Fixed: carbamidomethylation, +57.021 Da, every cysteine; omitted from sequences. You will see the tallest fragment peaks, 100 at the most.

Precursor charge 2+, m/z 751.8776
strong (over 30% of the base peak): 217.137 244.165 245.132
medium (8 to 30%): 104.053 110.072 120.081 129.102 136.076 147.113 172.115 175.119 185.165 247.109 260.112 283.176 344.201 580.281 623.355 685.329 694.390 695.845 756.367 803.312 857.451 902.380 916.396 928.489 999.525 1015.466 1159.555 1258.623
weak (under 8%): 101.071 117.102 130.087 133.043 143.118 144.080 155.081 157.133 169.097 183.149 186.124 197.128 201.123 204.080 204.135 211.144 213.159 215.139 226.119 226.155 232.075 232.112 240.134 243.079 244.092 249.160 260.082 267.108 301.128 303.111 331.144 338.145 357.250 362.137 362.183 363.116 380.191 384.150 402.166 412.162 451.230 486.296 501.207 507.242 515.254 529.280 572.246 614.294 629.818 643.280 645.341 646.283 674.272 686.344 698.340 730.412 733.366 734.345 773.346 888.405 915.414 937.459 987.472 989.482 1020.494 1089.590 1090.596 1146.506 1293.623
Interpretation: MIVCAAYAHELPK
How sure: 0.99
Modifications: only the fixed ones; Elemental formula: C67H107N17O18S2; Monoisotopic mass: 1501.7421 Da; Matched intensity: 62%; Bond coverage: 11 of 12; Species: Homo sapiens; Measured neutral mass: 1501.741 Da
Ion assignments: imm M at 104.05; imm H at 110.07; y1-H2O at 129.10; y1-NH3 at 130.09; imm C(cam) at 133.04; imm Y at 136.08; y1 at 147.11; int. LP-CO at 183.15; int. IV-CO at 185.17; int. CA-CO at 204.08; int. LP at 211.14; int. IV at 213.16; a2 at 217.14; y2-H2O at 226.16; int. CA at 232.08; y2 at 244.17; b2 at 245.13; int. HE at 267.11; int. CAA at 303.11; int. VCA at 331.14; int. AHE at 338.15; b3 at 344.20; y3 at 357.25; int. HEL-H2O at 362.18; int. HEL at 380.19; int. AHEL at 451.23; y4 at 486.30; int. YAHE at 501.21; y10++ at 580.28; y5 at 623.36; y11++ at 629.82; y6 at 694.39; y7 at 857.45; y8 at 928.49; y9 at 999.53; b10 at 1146.51; y10 at 1159.56; y11 at 1258.62

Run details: Biological source: Homo sapiens. Acquired with HCD fragmentation.